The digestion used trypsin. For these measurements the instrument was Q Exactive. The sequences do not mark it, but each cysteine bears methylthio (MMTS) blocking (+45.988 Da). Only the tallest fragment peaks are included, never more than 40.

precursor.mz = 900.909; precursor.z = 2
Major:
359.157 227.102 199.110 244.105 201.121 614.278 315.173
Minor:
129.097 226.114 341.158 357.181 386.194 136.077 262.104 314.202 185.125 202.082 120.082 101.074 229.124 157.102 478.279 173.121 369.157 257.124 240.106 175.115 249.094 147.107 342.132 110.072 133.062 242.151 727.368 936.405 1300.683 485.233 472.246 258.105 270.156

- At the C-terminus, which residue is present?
  That is asparagine (N).

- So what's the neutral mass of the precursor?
  Mass (neutral) 1799.803 Da, computed as (m/z − 1.00728) × 2.

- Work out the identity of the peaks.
  133.062 -> y1 +N; 262.104 -> y2 +E; 359.157 -> y3 +P; 472.246 -> y4 +I; 357.181 -> b3 +DLQ; 485.233 -> b4 +Q; 614.278 -> b5 +E; 727.368 -> b6 +I; 342.132 -> y3-17; 201.121 -> a2

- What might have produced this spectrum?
  - DLQQEISDGDVEIPEN: almost certain, 99%

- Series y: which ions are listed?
  y1, y2, y3 and y4.